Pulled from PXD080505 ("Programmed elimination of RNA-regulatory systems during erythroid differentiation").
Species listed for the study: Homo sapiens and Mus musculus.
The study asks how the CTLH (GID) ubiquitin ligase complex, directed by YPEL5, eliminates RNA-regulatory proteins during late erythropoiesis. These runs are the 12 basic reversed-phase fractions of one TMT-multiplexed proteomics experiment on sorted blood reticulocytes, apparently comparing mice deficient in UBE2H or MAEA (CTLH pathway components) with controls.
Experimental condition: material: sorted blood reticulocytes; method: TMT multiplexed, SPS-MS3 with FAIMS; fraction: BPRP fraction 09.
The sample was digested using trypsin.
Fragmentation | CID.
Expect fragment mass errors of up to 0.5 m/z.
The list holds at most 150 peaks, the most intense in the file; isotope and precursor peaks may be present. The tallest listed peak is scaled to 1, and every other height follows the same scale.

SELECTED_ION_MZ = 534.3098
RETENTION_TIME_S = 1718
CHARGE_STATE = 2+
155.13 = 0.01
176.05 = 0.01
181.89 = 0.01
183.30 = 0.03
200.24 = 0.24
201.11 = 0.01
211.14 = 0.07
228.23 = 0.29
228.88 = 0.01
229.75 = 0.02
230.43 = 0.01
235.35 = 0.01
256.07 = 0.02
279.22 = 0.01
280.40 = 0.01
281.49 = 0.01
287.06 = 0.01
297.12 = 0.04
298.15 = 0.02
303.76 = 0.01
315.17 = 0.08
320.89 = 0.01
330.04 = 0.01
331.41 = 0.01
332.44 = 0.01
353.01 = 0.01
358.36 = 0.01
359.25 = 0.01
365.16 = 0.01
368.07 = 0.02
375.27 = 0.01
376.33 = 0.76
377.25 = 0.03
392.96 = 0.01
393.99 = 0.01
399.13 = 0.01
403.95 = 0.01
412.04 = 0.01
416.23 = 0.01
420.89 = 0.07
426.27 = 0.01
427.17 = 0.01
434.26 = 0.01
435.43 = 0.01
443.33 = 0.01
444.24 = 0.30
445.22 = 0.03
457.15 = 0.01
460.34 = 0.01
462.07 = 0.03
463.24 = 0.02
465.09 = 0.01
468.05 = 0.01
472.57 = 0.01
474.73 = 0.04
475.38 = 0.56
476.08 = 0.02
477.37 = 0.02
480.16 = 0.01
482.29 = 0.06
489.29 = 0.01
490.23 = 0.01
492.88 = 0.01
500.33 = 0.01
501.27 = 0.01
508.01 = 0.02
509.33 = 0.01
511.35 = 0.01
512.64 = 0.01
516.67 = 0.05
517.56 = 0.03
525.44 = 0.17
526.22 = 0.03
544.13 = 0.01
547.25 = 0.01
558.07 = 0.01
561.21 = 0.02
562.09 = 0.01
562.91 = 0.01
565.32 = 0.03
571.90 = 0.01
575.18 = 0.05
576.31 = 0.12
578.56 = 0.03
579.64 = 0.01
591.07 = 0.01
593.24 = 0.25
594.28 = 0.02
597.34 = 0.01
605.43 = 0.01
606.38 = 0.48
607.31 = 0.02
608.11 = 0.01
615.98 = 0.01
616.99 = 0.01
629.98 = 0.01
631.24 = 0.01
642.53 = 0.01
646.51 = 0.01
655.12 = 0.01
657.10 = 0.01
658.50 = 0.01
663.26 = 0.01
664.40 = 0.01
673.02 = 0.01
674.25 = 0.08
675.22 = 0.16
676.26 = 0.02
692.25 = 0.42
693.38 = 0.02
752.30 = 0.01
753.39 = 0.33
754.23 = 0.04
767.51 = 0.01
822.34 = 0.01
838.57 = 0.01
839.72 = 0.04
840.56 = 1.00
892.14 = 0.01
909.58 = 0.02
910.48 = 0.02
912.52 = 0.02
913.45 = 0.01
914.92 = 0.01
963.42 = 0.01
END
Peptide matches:
  NISFMVK(tmt) [99%]
Monoisotopic mass: 1066.6048 Da
Precursor error: +0.2 ppm
Matched intensity: 83%
Residues whose order the peaks leave open: N1-I2
What each peak is:
200.24: a2+
211.14: b2-NH3+
228.23: b2+
297.12: b3-H2O+
315.17: b3+
376.33: y1+
420.89: y5++
444.24: b4-H2O+
475.38: y2+
525.44: precursor-H2O++
565.32: a5+
575.18: b5-H2O+
576.31: b5-NH3+
593.24: b5+
594.28: b5+ 13C
606.38: y3+
607.31: y3+ 13C
674.25: b6-H2O+
675.22: b6-NH3+
676.26: b6-NH3+ 13C
692.25: b6+
693.38: b6+ 13C
753.39: y4+
754.23: y4+ 13C
840.56: y5+